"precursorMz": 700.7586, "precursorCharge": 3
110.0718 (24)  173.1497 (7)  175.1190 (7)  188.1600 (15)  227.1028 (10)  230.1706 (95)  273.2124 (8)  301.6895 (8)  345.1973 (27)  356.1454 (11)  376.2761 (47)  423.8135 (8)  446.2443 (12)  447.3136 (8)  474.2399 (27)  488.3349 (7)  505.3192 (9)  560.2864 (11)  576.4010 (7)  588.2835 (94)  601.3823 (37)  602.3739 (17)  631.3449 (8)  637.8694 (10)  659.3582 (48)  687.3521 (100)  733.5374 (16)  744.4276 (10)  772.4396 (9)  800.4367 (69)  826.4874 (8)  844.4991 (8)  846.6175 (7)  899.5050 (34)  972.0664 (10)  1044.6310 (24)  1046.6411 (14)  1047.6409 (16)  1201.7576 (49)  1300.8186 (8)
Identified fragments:
687.35	b4
230.17	whole tag
588.28	b3
800.44	b5
1201.76	y6
659.36	a4
376.28	y1
601.38	y6++
899.51	b6
474.24	b2
345.20	b1
733.54	y2
446.24	a2
560.29	a3
356.15	int(PEE)
227.10	int(PE)
772.44	a5
1300.82	y7
423.81	y3++
826.49	int(PEEIK[TMT6plex])
846.62	y3
488.33	y4++
Assignment: [TMT6plex]-DENVIVPEEIK[TMT6plex]K[TMT6plex] - 99%
Mods: a TMT 6/10/11-plex tag on the N-terminus, a TMT 6/10/11-plex tag on K11 and a TMT 6/10/11-plex tag on K12
Monoisotopic mass: 2099.2447 Da
Precursor error: +4.4 ppm
Matched intensity: 78%
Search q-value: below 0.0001
Organism: Mus musculus

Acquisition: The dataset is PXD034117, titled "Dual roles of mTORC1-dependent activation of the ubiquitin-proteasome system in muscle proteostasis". Taxonomy: Mus musculus. Sample details: material: skeletal muscle. Proteins were digested with trypsin. Instrument | Q Exactive HF.